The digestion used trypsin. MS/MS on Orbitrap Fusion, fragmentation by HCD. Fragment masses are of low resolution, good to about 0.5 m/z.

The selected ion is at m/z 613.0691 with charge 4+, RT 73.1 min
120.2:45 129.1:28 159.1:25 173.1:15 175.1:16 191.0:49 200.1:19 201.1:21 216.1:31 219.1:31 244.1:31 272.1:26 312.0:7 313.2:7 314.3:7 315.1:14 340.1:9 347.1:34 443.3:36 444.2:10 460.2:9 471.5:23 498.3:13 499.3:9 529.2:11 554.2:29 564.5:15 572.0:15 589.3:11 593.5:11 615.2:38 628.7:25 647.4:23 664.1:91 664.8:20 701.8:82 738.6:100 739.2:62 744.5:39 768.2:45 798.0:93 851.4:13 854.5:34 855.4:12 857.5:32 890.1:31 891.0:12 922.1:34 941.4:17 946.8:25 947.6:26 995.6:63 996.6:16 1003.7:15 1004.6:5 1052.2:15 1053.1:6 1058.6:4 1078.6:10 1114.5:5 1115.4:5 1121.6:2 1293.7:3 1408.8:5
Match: NEAELNALWDSKVKFDELSLK, 0.99
PTMs: none | Molecular formula: C110H173N27O36 | Precursor error: -2.6 ppm | Backbone bonds with an ion: 14 of 20 | Residues whose order the peaks leave open: N1-E2, S11-K12, V13-K14, F15-D16, S19-K21
Fragment assignments: 798.0 is y13++, 664.1 is b17+++, 701.8 is b18+++, 995.6 is b17++, 120.2 is immonium F, 922.1 is b16-H2O++, 347.1 is y3, 854.5 is y14++, 216.1 is a2, 890.1 is y15++, 244.1 is b2, 129.1 is y1-H2O, 159.1 is immonium W, 946.8 is y16++, 647.4 is y11++, 1052.2 is b18++, 1003.7 is y17++, 315.1 is b3, 851.4 is y7, 529.2 is a5, 589.3 is y5, 1078.6 is y9, 460.2 is y4, 1408.8 is y12, 1293.7 is y11